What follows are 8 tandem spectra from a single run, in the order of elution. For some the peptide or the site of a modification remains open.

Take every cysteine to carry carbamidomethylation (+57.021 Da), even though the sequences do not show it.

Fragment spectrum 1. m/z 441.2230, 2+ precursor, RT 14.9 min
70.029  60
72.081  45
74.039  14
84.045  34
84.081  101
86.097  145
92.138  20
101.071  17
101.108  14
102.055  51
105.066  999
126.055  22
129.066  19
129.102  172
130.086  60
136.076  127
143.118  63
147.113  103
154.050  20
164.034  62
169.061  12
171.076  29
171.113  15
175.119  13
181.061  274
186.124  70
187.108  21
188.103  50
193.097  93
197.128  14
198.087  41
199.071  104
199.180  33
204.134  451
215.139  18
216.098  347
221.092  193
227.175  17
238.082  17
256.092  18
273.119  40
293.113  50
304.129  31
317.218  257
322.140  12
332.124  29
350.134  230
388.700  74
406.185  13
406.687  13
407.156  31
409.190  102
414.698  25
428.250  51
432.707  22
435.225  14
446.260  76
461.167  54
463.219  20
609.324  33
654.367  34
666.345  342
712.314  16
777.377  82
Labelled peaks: {"147.113": "y1", "204.134": "y2", "317.218": "y3", "446.260": "y4", "609.324": "y5", "666.345": "y6", "216.098": "b2", "273.119": "b3", "129.102": "y1-H2O", "130.086": "y1-NH3", "186.124": "y2-H2O", "187.108": "y2-NH3", "428.250": "y4-H2O", "777.377": "y7-NH3", "388.700": "y7-H2O++", "198.087": "b2-H2O", "199.071": "b2-NH3", "256.092": "b3-NH3", "188.103": "a2", "432.707": "parent-NH3++", "143.118": "internal IG-CO", "171.113": "internal IG", "193.097": "internal GY-CO", "221.092": "internal GY", "293.113": "internal YE", "332.124": "internal GYE-H2O", "350.134": "internal GYE", "463.219": "internal GYEI", "84.045": "imm. E-H2O", "84.081": "imm. K-NH3", "86.097": "imm. L/I", "101.071": "imm. Q", "101.108": "imm. K", "102.055": "imm. E", "136.076": "imm. Y"}
Sequence: SQGYEIGK
Conf.: strong
Elemental formula: C38H60N10O14
Error: +2.7 ppm
Bond coverage: 6 of 7

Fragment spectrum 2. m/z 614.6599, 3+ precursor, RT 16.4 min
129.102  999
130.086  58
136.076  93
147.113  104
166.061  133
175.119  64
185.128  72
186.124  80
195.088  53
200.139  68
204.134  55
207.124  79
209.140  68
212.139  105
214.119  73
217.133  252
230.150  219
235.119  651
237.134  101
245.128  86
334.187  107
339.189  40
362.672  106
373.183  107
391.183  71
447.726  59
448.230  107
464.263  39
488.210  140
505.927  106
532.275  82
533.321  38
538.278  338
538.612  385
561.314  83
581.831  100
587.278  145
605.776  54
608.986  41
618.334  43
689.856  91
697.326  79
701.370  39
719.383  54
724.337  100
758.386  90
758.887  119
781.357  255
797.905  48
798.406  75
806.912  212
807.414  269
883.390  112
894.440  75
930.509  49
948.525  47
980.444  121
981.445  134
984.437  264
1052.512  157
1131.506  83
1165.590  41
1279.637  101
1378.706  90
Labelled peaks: none
Sequence: no peptide assigned

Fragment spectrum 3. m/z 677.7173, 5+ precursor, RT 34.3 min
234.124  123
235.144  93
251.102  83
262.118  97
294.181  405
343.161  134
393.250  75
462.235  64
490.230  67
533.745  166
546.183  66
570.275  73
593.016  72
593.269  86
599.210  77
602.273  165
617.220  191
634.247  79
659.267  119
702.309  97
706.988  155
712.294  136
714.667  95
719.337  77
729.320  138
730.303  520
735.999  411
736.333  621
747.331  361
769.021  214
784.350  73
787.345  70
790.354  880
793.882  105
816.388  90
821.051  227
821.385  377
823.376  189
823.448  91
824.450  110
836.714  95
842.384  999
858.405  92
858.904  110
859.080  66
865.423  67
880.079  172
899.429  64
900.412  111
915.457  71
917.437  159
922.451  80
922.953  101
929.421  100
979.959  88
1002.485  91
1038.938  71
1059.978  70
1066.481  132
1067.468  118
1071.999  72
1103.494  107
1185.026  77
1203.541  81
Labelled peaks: none
Sequence: unassigned

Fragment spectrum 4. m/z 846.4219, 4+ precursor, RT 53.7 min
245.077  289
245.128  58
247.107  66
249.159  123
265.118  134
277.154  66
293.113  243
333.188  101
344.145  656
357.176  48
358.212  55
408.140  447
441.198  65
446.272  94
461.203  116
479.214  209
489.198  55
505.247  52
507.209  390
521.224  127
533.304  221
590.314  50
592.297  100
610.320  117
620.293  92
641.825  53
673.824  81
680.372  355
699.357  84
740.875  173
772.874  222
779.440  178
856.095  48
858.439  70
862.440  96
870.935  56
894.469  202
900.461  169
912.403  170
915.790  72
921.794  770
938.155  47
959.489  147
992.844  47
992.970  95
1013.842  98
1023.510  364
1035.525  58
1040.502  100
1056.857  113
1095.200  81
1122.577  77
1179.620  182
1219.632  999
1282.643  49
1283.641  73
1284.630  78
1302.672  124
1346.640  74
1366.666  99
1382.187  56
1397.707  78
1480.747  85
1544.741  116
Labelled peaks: none
Sequence: unassigned

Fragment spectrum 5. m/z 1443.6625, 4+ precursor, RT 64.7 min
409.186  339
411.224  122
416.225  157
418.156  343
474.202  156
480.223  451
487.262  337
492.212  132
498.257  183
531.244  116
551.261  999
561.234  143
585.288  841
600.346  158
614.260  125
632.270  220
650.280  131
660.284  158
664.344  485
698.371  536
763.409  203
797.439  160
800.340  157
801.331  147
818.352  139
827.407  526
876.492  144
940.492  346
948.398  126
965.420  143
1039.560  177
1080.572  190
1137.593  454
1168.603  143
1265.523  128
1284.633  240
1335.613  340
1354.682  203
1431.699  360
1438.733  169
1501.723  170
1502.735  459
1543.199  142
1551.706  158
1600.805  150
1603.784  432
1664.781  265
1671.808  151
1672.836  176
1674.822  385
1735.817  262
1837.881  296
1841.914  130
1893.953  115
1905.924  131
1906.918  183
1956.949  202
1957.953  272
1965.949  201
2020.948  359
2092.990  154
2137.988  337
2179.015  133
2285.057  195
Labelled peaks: none
Sequence: unassigned

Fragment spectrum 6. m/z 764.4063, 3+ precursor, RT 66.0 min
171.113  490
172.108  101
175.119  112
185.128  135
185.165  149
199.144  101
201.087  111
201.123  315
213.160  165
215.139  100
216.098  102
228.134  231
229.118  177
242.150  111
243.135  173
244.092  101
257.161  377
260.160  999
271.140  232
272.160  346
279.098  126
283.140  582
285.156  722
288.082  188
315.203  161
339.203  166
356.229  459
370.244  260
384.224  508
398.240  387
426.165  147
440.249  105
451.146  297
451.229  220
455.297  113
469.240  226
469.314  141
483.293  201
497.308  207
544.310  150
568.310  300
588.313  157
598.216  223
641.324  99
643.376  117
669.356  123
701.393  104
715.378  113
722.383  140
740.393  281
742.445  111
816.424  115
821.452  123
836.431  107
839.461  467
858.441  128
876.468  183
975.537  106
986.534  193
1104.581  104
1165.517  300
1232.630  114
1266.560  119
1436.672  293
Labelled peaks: {"260.160": "y2", "544.310": "y6", "643.376": "y7", "742.445": "y8", "171.113": "b2", "272.160": "b3", "641.324": "b7", "740.393": "b8", "839.461": "b9", "986.534": "b10", "1436.672": "b14", "242.150": "y2-H2O", "243.135": "y2-NH3", "722.383": "b8-H2O", "821.452": "b9-H2O", "228.134": "internal GGI", "271.140": "internal VGGG", "283.140": "internal PGQ", "285.156": "internal GGGI", "288.082": "internal DGD", "426.165": "internal FYD", "451.146": "internal YDGD", "469.240": "internal PGQSV", "568.310": "internal PGQSVV"}
Sequence: AVTPGQSVVFYDGDIVVGGGIIQ
Conf.: very strong
Elemental formula: C104H163N25O33
Error: +5.5 ppm
Bond coverage: 11 of 22

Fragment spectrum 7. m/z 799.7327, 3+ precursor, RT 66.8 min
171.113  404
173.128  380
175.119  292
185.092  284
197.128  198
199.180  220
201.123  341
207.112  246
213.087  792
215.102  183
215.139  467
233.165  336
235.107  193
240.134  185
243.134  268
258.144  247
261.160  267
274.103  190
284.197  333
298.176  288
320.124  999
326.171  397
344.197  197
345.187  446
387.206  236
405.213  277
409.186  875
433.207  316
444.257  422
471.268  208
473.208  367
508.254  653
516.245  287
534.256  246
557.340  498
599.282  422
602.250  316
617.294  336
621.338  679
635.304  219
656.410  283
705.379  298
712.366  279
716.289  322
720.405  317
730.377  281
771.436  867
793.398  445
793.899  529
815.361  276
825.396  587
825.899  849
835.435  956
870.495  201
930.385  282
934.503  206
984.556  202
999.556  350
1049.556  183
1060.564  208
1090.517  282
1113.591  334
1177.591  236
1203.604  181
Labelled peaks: none
Sequence: no reliable match

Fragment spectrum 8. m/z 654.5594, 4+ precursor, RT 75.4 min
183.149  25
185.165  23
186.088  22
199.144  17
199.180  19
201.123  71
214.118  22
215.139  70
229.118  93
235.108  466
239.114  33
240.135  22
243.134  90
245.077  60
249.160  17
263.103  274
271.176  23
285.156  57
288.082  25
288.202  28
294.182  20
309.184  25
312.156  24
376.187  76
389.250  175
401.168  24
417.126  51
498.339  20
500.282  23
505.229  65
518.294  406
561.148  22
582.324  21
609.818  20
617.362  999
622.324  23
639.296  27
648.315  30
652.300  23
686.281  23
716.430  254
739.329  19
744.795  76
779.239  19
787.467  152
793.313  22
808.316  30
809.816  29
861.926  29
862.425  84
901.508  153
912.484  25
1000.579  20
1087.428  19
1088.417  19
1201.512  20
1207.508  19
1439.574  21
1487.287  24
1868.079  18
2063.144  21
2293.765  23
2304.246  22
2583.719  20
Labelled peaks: none
Sequence: not identified

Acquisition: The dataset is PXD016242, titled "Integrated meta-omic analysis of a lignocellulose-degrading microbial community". Experimental condition: organism: SEM1b microbial consortium (Ruminiclostridium thermocellum, Coprothermobacter proteolyticus, Methanothermobacter thermautotrophicus and others); material: cells from culture; medium: spruce cellulose medium; time: 23 h. Proteins were subjected to digestion with trypsin. Precursors were fragmented using HCD; instrument: Q Exactive.